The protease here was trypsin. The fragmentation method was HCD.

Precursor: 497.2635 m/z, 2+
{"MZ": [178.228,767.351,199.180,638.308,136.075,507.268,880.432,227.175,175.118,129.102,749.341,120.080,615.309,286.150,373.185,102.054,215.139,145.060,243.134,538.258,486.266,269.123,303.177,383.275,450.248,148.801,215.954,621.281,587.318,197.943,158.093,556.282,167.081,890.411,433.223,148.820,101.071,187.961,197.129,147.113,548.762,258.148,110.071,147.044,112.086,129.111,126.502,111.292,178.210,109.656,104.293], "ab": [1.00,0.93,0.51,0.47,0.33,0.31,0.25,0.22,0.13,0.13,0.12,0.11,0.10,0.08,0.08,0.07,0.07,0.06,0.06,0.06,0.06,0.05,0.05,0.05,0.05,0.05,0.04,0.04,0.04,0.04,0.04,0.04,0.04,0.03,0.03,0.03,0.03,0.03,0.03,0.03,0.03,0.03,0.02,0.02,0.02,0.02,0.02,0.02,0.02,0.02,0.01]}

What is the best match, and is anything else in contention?
LLEMGFQR, 99%

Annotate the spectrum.
101.071,Imm-Q
102.054,Imm-E
112.086,Imm-R-NH3
120.080,Imm-F
158.093,y1-NH3
175.118,y1
199.180,a2
215.139,internal LE-CO
227.175,b2
243.134,internal LE
286.150,y2-NH3
303.177,y2
433.223,y3-NH3
450.248,y3
507.268,y4
621.281,y5-NH3
638.308,y5
749.341,y6-H2O
767.351,y6
880.432,y7